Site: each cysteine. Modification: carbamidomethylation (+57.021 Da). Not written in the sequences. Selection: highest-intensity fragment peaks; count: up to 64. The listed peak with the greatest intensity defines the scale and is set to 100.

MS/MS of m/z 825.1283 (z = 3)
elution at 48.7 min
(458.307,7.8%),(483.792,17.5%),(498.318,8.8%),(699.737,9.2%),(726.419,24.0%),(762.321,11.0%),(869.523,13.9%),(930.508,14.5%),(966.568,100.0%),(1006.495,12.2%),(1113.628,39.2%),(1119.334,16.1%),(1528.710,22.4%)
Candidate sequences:
1. LTAEYSDLLLQIFPPNVEILGK, 0.60
2. anything else, 0.40
Observed mass: 2472.363 Da
Fragment matches: y8 at 869.523, y9 at 966.568, y9++ at 483.792, y10 at 1113.628, b9 at 1006.495, b7-H2O at 762.321

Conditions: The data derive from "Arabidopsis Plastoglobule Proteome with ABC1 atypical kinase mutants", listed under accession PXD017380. The sample originates from Arabidopsis thaliana. Sample details: strain: Col-0; time: 2.5 weeks growth; medium: soil, 16 hour photoperiod. The digesting enzyme was trypsin. Spectrometer: Q Exactive.